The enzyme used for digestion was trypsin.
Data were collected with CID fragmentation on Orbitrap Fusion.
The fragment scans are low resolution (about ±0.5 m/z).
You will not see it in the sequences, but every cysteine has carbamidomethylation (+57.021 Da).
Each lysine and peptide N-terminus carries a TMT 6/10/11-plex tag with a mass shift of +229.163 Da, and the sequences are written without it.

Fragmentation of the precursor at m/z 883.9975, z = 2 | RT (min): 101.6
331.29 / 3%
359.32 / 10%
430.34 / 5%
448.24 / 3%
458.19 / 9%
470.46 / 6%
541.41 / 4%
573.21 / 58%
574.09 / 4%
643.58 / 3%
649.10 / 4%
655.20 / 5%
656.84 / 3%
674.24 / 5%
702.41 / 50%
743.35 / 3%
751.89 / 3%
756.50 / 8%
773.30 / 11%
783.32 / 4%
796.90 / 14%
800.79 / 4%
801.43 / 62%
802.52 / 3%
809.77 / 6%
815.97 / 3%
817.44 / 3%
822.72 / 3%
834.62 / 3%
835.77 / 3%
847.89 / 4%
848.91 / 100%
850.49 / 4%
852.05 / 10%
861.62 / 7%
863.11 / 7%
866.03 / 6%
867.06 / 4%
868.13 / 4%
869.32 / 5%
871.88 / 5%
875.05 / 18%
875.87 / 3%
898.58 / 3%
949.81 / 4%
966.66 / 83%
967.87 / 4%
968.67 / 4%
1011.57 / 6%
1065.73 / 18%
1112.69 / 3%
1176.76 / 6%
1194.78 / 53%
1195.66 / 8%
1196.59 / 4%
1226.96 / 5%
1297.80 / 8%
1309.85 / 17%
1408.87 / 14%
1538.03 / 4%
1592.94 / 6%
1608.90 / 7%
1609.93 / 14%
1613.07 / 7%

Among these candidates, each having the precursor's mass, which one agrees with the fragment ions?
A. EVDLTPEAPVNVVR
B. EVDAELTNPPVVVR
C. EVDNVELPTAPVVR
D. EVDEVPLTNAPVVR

Selected: D, EVDEVPLTNAPVVR. Matched b and y ions per candidate: 9 for A, 9 for B, 13 for C and 21 for D.

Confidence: high
Peak annotations:
| m/z | ion |
|---|---|
| 331.29 | a1 |
| 359.32 | b1 |
| 430.34 | a2 |
| 458.19 | b2 |
| 470.46 | y4 |
| 541.41 | y5 |
| 573.21 | b3 |
| 574.09 | b3 isotope |
| 702.41 | b4 |
| 756.50 | y7 |
| 801.43 | b5 |
| 802.52 | b5 isotope |
| 875.05 | precursor-H2O(2+) |
| 898.58 | b6 |
| 966.66 | y9 |
| 1011.57 | b7 |
| 1065.73 | y10 |
| 1112.69 | b8 |
| 1176.76 | y11-H2O |
| 1194.78 | y11 |
| 1195.66 | y11 isotope |
| 1297.80 | b10 |
| 1309.85 | y12 |
| 1408.87 | y13 |
| 1592.94 | b13 |